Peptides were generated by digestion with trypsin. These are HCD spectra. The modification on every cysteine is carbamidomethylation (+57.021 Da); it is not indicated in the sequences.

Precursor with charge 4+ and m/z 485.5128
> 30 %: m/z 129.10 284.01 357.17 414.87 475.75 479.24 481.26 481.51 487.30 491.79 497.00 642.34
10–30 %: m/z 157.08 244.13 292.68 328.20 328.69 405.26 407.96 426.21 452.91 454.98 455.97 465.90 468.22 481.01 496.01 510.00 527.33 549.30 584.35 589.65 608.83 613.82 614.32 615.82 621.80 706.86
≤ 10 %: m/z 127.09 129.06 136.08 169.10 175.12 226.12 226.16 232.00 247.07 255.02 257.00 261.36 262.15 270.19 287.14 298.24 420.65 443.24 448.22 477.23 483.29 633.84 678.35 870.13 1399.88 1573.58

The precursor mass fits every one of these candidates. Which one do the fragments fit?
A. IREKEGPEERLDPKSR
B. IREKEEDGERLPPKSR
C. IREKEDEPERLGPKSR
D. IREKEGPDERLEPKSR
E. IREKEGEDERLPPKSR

(E)
b and y ions with a match: 9 for A, 16 for B, 9 for C, 9 for D and 18 for E.

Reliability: 0.99
Peaks accounted for: 127.09: b2-NH3(2+); 175.12: y1; 226.16: int(PK); 262.15: y2; 270.19: b2; 292.68: y5(2+); 328.20: y8(3+); 328.69: b5(2+); 414.87: b10(3+); 479.24: b8(2+); 481.01: precursor-H2O(4+); 481.26: precursor-NH3(4+); 481.51: precursor-NH3(4+) 13C; 483.29: y8-NH3(2+); 487.30: y4; 491.79: y8(2+); 527.33: b4; 549.30: y9(2+); 584.35: y5; 613.82: y10(2+); 614.32: y10(2+) 13C; 621.80: b10(2+); 642.34: y11(2+); 678.35: b11(2+); 706.86: y12(2+)